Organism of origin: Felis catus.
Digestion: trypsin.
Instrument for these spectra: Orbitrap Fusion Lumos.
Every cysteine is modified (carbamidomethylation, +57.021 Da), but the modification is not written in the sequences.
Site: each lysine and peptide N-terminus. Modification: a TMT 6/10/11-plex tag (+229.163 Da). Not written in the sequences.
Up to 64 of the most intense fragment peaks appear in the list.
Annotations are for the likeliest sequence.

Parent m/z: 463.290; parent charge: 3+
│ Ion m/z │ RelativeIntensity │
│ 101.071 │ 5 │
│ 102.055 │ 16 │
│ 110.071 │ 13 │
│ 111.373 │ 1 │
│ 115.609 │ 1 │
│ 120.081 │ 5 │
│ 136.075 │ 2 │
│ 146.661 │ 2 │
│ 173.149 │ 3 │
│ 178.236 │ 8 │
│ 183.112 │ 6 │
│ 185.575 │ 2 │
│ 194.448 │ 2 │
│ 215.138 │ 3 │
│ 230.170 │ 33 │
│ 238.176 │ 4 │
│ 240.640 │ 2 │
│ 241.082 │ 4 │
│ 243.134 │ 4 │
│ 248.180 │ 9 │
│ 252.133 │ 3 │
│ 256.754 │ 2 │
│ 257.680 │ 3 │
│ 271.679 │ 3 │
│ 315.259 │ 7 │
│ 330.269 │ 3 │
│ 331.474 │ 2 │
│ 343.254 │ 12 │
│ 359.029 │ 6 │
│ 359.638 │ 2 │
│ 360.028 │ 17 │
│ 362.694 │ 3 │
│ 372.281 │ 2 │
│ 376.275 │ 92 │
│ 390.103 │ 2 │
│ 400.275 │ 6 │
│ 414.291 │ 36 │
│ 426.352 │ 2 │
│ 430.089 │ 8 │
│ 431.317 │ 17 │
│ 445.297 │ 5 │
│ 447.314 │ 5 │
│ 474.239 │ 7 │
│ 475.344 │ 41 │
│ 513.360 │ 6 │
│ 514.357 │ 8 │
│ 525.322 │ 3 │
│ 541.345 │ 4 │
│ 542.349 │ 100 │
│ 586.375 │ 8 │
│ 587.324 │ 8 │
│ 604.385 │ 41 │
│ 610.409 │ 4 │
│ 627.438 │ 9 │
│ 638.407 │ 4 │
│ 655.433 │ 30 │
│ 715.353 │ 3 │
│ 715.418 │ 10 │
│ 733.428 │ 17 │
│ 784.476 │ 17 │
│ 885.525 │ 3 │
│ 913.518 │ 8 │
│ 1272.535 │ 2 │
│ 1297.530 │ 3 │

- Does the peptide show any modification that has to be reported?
  The answer is no.

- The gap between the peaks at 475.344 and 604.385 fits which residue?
  They sit 129.041 apart, and that matches glutamate (E) (residue mass 129.043).

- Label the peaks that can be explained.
  376.275 → y1 +K
475.344 → y2 +V
238.176 → y2(2+)
604.385 → y3 +E
733.428 → y4 +E
343.254 → b1 +I
414.291 → b2 +A
542.349 → b3 +Q
655.433 → b4 +L
784.476 → b5 +E
913.518 → b6 +E
586.375 → y3-18
715.418 → y4-18
525.322 → b3-17
638.407 → b4-17
315.259 → a1
514.357 → a3
627.438 → a4
885.525 → a6
215.138 → int(LE-28)
243.134 → int(LE)
101.071 → immonium Q
102.055 → immonium E
230.170 → cleaved tag

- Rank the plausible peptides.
  IAQLEEVK (near certain)

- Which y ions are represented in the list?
  y1, y2, y3 and y4.

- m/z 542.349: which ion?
  m/z 542.349 is assigned as b3, that is, the first 3 residues (IAQ), charge 1+.